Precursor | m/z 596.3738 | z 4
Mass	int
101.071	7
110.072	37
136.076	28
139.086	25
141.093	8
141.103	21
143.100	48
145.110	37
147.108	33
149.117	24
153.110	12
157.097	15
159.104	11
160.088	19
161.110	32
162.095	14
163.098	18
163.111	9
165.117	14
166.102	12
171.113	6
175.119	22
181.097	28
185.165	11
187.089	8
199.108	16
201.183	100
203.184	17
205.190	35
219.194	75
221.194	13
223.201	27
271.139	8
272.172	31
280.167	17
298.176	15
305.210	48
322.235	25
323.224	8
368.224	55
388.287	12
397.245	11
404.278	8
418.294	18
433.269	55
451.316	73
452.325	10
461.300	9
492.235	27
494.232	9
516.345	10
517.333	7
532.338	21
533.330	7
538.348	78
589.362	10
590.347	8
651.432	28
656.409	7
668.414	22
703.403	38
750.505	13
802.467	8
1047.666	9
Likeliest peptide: (itraq8)-QVGNVTK(itraq8)PTVVISK(itraq8)
Reliability: very high
Modified residues: an iTRAQ 8-plex tag on the N-terminus, an iTRAQ 8-plex tag on K7 and an iTRAQ 8-plex tag on K14
Elemental formula: C86[13C]21H188N27[15N]3O29
Precursor error: -4.7 ppm
Bond coverage: 10 of 13
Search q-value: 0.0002
Protein: Cellular retinoic acid-binding protein 1 (A0A3Q1FVP0)
Location: 32-45
Protein's organism: Acanthochromis polyacanthus
Neutral mass: 2381.466 Da
Residues whose order the peaks leave open: T6-K7, P8-V10
Interpreted peaks:
538.35 y2
451.32 y1
433.27 b1
305.21 tag ion
703.40 b4
651.43 y3
668.41 b7(2+)
532.34 b2
280.17 internal PTV-18
298.18 internal PTV
750.51 y4
397.25 internal PTVV
589.36 b3
1047.67 y7
802.47 b5
271.14 internal VGN
101.07 immonium Q

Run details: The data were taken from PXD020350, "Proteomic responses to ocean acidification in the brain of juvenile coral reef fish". Origin (species): Acanthochromis polyacanthus. Sample details: material: whole brain; time: juvenile, 5 weeks old; extract: protein, tryptic peptides, SCX fractionated; mixed channels: control and elevated CO2 (short-term, long-term, inter-generational) for sensitive and tolerant parental phenotypes. Digest: trypsin. Instrument = Q Exactive HF.